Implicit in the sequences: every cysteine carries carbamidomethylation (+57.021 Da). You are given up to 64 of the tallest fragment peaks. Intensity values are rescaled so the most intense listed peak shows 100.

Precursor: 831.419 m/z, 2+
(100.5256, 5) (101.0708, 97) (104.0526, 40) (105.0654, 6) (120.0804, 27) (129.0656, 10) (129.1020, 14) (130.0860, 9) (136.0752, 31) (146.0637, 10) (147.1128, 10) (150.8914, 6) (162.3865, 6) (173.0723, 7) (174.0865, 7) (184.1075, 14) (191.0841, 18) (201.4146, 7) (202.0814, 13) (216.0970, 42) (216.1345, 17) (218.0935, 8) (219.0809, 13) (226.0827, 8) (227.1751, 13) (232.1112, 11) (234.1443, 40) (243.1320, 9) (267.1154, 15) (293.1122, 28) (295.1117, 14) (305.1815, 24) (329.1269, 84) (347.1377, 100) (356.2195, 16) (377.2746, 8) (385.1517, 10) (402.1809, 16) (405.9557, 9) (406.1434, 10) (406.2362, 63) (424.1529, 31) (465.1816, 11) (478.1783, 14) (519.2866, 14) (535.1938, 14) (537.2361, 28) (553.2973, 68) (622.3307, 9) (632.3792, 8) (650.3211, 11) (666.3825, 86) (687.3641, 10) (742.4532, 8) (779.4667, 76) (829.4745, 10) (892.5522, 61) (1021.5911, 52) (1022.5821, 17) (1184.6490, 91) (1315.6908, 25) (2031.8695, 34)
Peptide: MSQMYEIILFTASK (0.99)
Calculated monoisotopic mass: 1660.8205 Da | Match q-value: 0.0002 | Precursor neutral mass: 1660.823 Da | Order taken from the database: M1-S2, F10-T11
Peak identities:
147.11 y1
234.14 y2
305.18 y3
553.30 y5
666.38 y6
779.47 y7
892.55 y8
1021.59 y9
1184.65 y10
1315.69 y11
219.08 b2
347.14 b3
478.18 b4
129.10 y1-H2O
130.09 y1-NH3
216.13 y2-H2O
329.13 b3-H2O
191.08 a2
216.10 int. SQ
227.18 int. II
243.13 int. EI
267.12 int. MY-CO
293.11 int. YE
295.11 int. MY
356.22 int. EII
406.14 int. MYE-H2O
424.15 int. MYE
537.24 int. MYEI
101.07 immonium Q
104.05 immonium M
120.08 immonium F
136.08 immonium Y

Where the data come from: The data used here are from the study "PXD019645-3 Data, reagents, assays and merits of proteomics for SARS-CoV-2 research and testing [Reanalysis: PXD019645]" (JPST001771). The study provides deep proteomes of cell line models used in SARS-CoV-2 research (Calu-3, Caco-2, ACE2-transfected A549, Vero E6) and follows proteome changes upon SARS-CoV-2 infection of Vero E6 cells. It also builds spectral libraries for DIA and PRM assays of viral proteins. Recorded for this sample: material: cells. The digest was prepared with trypsin. Tandem mass spectra were obtained on Orbitrap Fusion Lumos.